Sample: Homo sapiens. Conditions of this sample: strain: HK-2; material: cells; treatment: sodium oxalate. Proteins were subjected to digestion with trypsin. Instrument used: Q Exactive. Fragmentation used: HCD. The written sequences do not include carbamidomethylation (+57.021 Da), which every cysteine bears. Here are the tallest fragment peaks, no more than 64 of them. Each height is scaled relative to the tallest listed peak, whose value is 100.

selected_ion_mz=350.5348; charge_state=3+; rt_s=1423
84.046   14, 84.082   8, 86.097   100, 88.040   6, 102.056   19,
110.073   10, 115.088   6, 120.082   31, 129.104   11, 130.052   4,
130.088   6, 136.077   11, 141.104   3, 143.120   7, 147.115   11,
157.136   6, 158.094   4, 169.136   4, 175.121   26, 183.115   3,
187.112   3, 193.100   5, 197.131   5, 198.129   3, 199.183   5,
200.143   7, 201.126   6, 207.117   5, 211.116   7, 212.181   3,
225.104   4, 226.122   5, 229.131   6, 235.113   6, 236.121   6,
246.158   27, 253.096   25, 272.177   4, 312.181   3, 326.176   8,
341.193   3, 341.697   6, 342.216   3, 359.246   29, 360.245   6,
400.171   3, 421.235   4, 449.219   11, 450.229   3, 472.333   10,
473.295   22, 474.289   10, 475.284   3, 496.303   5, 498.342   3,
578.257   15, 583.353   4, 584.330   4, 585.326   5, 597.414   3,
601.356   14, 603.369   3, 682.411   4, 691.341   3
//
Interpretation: DHPVELLAR (almost certain, 99%)
Calculated monoisotopic mass: 1048.5665 Da
Precursor error: +15.2 ppm
Intensity explained: 59%
Backbone bonds with an ion: 6 of 8
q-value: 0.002
Protein match: SPARC (SPARC, P09486)
Protein positions: 210-218
Neutral mass: 1048.583 Da
Specificity: one end was not made by the enzyme
Matched peaks:
* 84.05 = imm E-18
* 86.10 = imm L/I
* 88.04 = a1
* 102.06 = imm E
* 110.07 = imm H
* 158.09 = y1-17
* 169.14 = internal PV-28
* 175.12 = y1
* 197.13 = internal PV
* 225.10 = a2
* 229.13 = y2-17
* 246.16 = y2
* 253.10 = b2
* 326.18 = internal PVE
* 342.22 = y3-17
* 359.25 = y3
* 449.22 = b4
* 472.33 = y4
* 578.26 = b5
* 583.35 = y5-18
* 584.33 = y5-17
* 601.36 = y5
* 682.41 = y6-18
* 691.34 = b6